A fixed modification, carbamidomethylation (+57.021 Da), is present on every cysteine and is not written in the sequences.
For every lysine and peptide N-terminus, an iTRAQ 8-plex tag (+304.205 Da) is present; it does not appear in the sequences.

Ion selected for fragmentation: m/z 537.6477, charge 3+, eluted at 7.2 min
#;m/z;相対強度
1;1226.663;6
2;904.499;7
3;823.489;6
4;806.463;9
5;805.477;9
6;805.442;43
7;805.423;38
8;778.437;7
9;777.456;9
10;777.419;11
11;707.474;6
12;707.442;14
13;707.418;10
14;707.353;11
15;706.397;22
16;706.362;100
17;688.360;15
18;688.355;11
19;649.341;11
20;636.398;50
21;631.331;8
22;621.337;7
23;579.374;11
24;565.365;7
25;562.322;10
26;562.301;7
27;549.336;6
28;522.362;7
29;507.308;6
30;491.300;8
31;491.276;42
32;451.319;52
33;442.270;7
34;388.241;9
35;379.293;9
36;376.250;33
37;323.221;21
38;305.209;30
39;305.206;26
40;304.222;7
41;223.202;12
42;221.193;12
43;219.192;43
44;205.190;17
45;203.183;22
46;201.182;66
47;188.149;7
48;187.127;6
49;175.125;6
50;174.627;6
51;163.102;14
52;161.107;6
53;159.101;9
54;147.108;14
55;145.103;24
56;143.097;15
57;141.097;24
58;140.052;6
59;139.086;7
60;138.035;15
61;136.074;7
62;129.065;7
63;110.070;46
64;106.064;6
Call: ADASGVVAGGAK, 99%
Elemental formula: C55[13C]14H119N19[15N]2O22 | Precursor error: -2.2 ppm | Share of listed intensity explained: 36% | Cleavages seen: 11 of 11 | Protein: Uncharacterized protein (DS421_19g665770, A0A6B9VBK0) | Specificity: one end was not made by the enzyme | Residues whose order the peaks leave open: none
Matched peaks: 451.319 y1, 522.362 y2, 579.374 y3, 636.398 y4, 707.442 y5, 376.250 b1, 491.276 b2, 562.322 b3, 649.341 b4, 706.362 b5, 805.442 b6, 904.499 b7, 631.331 b4-H2O, 688.355 b5-H2O

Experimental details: Sample from Arachis hypogaea. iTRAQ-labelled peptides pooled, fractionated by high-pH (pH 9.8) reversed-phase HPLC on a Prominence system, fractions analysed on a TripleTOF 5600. Sample conditions: run type: fraction series; material: shell; extract: high-pH reversed-phase peptide fraction; itraq channels: mixed treatment conditions. Proteins were cut into peptides with trypsin. MS instrument: TripleTOF 5600.